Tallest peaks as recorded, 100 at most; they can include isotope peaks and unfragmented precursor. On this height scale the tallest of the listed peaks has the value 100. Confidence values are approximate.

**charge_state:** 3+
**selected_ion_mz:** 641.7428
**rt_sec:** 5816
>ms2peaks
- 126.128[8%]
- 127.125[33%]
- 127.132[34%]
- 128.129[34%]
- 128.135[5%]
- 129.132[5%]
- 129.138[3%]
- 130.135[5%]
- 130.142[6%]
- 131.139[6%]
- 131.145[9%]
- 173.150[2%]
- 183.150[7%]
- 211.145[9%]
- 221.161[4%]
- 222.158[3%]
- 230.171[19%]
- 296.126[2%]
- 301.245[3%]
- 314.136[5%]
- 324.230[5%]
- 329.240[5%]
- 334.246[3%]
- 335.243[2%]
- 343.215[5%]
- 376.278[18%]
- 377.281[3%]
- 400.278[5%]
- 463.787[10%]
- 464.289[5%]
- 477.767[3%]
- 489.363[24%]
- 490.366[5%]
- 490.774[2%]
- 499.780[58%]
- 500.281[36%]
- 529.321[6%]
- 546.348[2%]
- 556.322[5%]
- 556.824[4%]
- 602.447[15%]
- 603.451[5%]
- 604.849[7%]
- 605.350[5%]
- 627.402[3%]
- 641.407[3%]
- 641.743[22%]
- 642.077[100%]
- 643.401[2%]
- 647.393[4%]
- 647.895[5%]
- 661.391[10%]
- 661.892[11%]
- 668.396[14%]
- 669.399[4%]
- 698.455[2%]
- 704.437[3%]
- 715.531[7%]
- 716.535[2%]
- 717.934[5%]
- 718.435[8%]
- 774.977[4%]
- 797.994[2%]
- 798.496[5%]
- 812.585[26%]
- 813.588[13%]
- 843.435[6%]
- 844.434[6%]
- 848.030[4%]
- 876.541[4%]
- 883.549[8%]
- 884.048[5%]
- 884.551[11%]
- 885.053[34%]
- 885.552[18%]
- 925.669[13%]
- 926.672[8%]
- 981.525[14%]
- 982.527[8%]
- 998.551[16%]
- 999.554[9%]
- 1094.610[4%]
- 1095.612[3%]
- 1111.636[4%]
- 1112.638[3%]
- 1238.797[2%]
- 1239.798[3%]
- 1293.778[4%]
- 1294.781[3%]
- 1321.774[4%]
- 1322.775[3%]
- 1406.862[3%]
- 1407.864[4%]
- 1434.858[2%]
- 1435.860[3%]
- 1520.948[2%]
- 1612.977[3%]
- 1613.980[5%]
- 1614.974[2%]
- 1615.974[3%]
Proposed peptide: [TMT6plex]-VAERPTDIPLILK[TMT6plex]
ID confidence: 0.99
Modifications: a TMT 6/10/11-plex tag on the N-terminus and a TMT 6/10/11-plex tag on K13 | Mass error: +5.0 ppm | Intensity explained: 70% | Bond coverage: 10 of 12 | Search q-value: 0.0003 | Source protein: CoA-binding domain protein (Dhaf_3087, B8G049) | Residues: 281-293 | Taxon: Desulfitobacterium hafniense | Measured neutral mass: 1922.207 Da | Peptide ends: one end was not made by the enzyme
Peak annotations: tag reporter = 126.128, tag reporter = 127.125, tag reporter = 127.132, tag reporter = 128.129, tag reporter = 128.135, tag reporter = 129.132, tag reporter = 129.138, tag reporter = 130.135, tag reporter = 130.142, tag reporter = 131.139, tag reporter = 131.145, int IP-CO = 183.150, int IP = 211.145, whole tag = 230.171, int PTD-H2O = 296.126, a1 = 301.245, int PTD = 314.136, int IPL = 324.230, b1 = 329.240, b4++ = 343.215, y1 = 376.278, y1 iso1 = 377.281, b2 = 400.278, y2 = 489.363, y2 iso1 = 490.366, b7-H2O++ = 490.774, b7++ = 499.780, b7++ iso1 = 500.281, b3 = 529.321, b8++ = 556.322, b8++ iso1 = 556.824, y3 = 602.447, y3 iso1 = 603.451, b9++ = 604.849, b9++ iso1 = 605.350, p+++ = 641.743, b10++ = 661.391, b10++ iso1 = 661.892, b4-NH3 = 668.396, b4-NH3 iso1 = 669.399, y4 = 715.531, y4 iso1 = 716.535, b11++ = 717.934, b11++ iso1 = 718.435, y12++ = 797.994, y5 = 812.585, y5 iso1 = 813.588, y6 = 925.669, y6 iso1 = 926.672, b7-NH3 = 981.525, b7-NH3 iso1 = 982.527, b7 = 998.551, b7 iso1 = 999.554, b8-NH3 = 1094.610, b8-NH3 iso1 = 1095.612, b8 = 1111.636, b8 iso1 = 1112.638, y9 = 1238.797, y9 iso1 = 1239.798, a10 = 1293.778, a10 iso1 = 1294.781, b10 = 1321.774, b10 iso1 = 1322.775, a11 = 1406.862, a11 iso1 = 1407.864, b11 = 1434.858, b11 iso1 = 1435.860

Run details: Species sampled: Desulfitobacterium hafniense DCB-2. Recorded for this sample: strain: DCB-2; material: cells; extract: OFF-Gel peptide fraction; fraction: 06. Proteins were digested with trypsin. Recorded with HCD fragmentation (instrument: Orbitrap Fusion Lumos).